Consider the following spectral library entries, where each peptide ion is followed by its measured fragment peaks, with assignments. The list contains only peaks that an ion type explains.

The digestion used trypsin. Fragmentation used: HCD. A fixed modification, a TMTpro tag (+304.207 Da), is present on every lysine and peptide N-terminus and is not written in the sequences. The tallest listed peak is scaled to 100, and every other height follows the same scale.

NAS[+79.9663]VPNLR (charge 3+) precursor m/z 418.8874
158.092	1	y1-NH3
175.118	8	y1
200.138	1	int NL-CO
212.102	7	int PN
228.133	1	int NL
241.638	2	y4-NH3^2
250.152	15	y4^2
271.175	2	y2-NH3
288.201	4	y2
305.213	6	cleaved tag
325.185	3	int PNL
385.217	4	y3-NH3
391.260	6	a1
402.244	16	y3
413.212	2	parent-NH3^3
462.297	5	a2
472.281	3	b2-H2O
481.285	1	y4-H2O
482.270	8	y4-NH3
490.292	23	b2
499.296	100	y4
559.313	13	b3-H3PO4
658.381	7	b4-H3PO4
Confidence in the match: almost certain, 99%

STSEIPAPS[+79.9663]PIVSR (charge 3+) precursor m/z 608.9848
102.054	4	immonium E
141.101	8	int PA-CO
169.096	7	int PA
175.118	3	y1
199.070	2	int SE-H2O
217.081	1	int SE
262.150	4	y2
265.057	6	int PS[+79.9663]
305.213	3	cleaved tag
320.690	2	y6-H3PO4^2
361.217	4	y3
369.217	8	y7-H3PO4^2
392.245	4	b1
418.205	36	y7^2
453.261	4	y9-H3PO4^2
453.724	2	y8^2
474.301	3	y4
475.280	2	b2-H2O
493.292	6	b2
502.250	10	y9^2
562.313	8	b3-H2O
571.353	26	y5
580.323	9	b3
640.374	4	y6-H3PO4
668.369	24	y13-H3PO4^2
681.370	13	a4
691.354	7	b4-H2O
709.365	100	b4
737.427	38	y7-H3PO4
738.351	2	y6
794.453	7	a5
804.437	1	b5-H2O
808.463	4	y8-H3PO4
822.448	39	b5
835.402	8	y7
905.515	44	y9-H3PO4
906.441	2	y8
919.500	2	b6
962.542	1	a7
990.536	7	b7
1003.491	13	y9
Confidence in the match: almost certain, 99%